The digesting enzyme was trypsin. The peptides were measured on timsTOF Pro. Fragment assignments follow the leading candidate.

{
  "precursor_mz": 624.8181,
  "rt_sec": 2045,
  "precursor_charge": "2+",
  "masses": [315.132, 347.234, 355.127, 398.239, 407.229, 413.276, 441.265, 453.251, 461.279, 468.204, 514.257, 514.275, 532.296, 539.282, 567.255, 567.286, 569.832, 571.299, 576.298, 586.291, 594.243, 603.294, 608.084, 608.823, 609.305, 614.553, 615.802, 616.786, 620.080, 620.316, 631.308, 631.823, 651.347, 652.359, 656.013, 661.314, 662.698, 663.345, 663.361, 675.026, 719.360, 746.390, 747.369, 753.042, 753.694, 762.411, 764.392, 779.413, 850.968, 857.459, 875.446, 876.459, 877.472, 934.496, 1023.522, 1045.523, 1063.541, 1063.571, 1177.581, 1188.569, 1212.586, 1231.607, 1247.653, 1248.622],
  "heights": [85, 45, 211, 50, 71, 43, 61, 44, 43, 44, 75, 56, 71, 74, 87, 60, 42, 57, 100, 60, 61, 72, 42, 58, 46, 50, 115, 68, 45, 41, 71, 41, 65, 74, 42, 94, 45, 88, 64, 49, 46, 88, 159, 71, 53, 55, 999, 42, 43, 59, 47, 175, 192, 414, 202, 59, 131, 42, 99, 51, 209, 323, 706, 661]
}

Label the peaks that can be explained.
ion	m/z
y6	764.392
prec	1248.622
y8	934.496
b4-NH3	355.127
y7	877.472
y6-NH3	747.369
prec-H2O++	615.802
y10	1177.581
y5	663.345
y9-NH3	1045.523
b5-NH3	468.204

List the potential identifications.
ADQGLTIQM(+15.99)QK
Probability: 99%

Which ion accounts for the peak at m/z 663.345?
m/z 663.345 is y5: the last 5 residues (IQMQK), charge 1+.

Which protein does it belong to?
Metalloendopeptidase (ASTL, A0AAA9SZV8), residues 310 to 320.